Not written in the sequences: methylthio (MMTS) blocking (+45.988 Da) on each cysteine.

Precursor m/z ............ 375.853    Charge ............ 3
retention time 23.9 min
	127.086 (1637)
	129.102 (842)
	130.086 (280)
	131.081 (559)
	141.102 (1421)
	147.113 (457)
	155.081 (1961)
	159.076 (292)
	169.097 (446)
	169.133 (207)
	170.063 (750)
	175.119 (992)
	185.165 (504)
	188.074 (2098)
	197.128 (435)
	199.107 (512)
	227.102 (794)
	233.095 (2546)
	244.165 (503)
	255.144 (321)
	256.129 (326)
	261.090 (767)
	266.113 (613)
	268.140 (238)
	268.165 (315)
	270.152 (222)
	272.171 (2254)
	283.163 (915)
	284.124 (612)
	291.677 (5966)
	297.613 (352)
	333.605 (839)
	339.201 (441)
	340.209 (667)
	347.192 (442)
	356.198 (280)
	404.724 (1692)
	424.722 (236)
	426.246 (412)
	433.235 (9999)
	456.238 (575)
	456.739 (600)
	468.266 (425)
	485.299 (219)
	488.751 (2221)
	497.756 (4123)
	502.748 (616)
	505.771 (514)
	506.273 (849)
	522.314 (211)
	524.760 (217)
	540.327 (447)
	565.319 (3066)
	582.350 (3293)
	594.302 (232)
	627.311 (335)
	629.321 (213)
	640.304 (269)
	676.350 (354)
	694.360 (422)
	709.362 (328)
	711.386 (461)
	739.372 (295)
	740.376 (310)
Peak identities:
127.086  internal GP-CO
155.081  internal GP
175.119  y1
199.107  internal PE-CO
227.102  internal PE
233.095  a2
255.144  y2-NH3
261.090  b2
266.113  internal EGP-H2O
270.152  y7 3+
272.171  y2
283.163  y5-NH3 2+
284.124  internal EGP
291.677  y5 2+
347.192  y6-H2O 2+
356.198  y6 2+
404.724  y7 2+
424.722  y8-NH3 2+
433.235  y8 2+
468.266  y4-NH3
485.299  y4
488.751  y9-H2O 2+
497.756  y9 2+
565.319  y5-NH3
582.350  y5
694.360  y6-NH3
711.386  y6
Candidate sequences:
* MEGPEPGRPR (0.99)
Molecular formula: C46H76N16O15S; Monoisotopic mass: 1124.5397 Da; Measured neutral mass: 1124.537 Da

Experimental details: Sample: Marchantia polymorpha. Protease used: trypsin. Fragmentation by HCD; spectra measured on Orbitrap Exploris 480.